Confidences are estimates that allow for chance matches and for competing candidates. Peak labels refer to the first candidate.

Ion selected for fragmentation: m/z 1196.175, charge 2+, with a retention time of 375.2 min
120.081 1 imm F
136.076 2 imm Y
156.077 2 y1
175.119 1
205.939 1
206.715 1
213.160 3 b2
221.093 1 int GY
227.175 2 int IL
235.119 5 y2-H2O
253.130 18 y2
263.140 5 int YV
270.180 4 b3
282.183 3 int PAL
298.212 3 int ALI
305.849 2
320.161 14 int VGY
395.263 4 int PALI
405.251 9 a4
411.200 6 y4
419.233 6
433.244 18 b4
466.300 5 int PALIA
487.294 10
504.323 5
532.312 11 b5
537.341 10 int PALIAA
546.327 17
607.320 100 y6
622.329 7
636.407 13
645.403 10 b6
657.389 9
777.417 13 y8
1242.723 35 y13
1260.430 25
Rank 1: LVGYVILEDFPALIAAVPVSAPH 0.99
Mods: none; Backbone bonds with an ion: 11 of 22; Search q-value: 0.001; From protein: WD domain, G-beta repeat-containing protein (BN1205_095510, A0A125YVF2); Position in protein: 888-910; Neutral mass: 2390.335 Da; Cleavage: one end was not made by the enzyme; Order taken from the database: L1-V2, L7-F10, P11-A15, A16-V17, P18-V19, S20-A21

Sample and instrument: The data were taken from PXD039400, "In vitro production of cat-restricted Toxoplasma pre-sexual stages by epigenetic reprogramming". The study covers Homo sapiens and Toxoplasma gondii RH. Sample details: strain: RH AP2XII-1 mAID / AP2XI-2 mAID; material: infected human foreskin fibroblast cells; genotype: AP2XII-1 and AP2XI-2 conditional double knockdown (auxin-inducible degron); treatment: indole-3-acetic acid (AP2 depletion); time: 48 h; medium: DMEM with 10% fetal bovine serum. Digestion: trypsin. Tandem mass spectra were obtained on Q Exactive HF.